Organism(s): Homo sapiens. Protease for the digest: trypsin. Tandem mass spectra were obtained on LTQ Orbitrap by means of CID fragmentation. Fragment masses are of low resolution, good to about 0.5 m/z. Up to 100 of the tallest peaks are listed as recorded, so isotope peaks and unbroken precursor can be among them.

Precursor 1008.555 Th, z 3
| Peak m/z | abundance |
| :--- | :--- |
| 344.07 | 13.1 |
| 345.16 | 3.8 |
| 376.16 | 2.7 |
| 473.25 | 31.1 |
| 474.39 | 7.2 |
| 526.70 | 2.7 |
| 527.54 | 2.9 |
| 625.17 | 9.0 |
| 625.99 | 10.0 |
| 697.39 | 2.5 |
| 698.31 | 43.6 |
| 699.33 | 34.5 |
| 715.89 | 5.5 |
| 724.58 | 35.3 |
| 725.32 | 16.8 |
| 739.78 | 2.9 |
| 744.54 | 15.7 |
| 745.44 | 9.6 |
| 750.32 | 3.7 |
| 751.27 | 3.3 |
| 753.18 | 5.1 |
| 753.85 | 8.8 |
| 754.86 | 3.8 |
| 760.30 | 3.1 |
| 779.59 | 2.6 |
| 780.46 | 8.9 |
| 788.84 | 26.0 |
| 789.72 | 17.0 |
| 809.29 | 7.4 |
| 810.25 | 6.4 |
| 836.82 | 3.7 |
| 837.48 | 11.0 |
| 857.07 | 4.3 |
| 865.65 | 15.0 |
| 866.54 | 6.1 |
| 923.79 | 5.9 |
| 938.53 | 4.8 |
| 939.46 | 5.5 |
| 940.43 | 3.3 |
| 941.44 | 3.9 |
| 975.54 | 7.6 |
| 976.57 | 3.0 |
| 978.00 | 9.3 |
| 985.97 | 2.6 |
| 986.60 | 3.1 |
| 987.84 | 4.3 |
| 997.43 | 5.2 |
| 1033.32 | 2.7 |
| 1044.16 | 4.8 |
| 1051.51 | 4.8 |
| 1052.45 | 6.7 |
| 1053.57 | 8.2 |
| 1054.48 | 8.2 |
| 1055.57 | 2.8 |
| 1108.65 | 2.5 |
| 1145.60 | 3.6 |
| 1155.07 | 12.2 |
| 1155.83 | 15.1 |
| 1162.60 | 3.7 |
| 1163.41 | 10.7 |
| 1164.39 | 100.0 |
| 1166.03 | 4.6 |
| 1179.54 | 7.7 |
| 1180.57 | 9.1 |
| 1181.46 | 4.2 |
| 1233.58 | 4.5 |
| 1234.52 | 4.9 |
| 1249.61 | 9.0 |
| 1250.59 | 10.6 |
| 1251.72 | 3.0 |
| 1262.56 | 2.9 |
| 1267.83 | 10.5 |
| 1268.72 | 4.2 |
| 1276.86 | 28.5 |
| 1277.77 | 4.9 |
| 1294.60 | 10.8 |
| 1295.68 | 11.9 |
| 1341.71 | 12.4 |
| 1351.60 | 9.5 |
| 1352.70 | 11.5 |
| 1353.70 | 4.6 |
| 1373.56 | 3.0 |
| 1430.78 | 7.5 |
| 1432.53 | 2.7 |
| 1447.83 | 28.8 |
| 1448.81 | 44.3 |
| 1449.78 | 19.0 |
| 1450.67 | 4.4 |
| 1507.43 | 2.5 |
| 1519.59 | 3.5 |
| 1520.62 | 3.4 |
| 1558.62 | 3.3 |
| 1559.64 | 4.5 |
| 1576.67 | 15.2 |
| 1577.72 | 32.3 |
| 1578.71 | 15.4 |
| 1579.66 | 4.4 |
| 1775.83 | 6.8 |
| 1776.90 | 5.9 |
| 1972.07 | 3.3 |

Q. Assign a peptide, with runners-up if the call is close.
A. (tmt)-NPGPTLELQDGPGAPTPVLNQPGAPK(tmt)
Conf.: 99%
Other possibilities: none found

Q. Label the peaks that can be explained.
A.
y21++: 1164.39
b12: 1448.81
y5: 698.31
y12++: 724.58
y2: 473.25
y12: 1447.83
b14++ or y14++: 788.84
b12 iso1: 1449.78
b13-H2O++: 744.54
b14: 1576.67
y21-H2O++: 1155.83
y16++: 865.65
b1: 344.07
b10: 1294.60
b21++: 1163.41
b11: 1351.60
y18-H2O++: 978.00
y10: 1249.61
y10++: 625.17
b13++: 753.85
y8: 1053.57
b9: 1179.54
y2 iso1: 474.39
b8: 1051.51
b7: 938.53
b9-NH3: 1162.60
y15++: 836.82
y1: 376.16
b18++: 985.97

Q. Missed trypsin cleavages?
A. The peptide contains none.

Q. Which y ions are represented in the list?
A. y1, y2, y5, y8, y10, y12, y15, y16 and y21.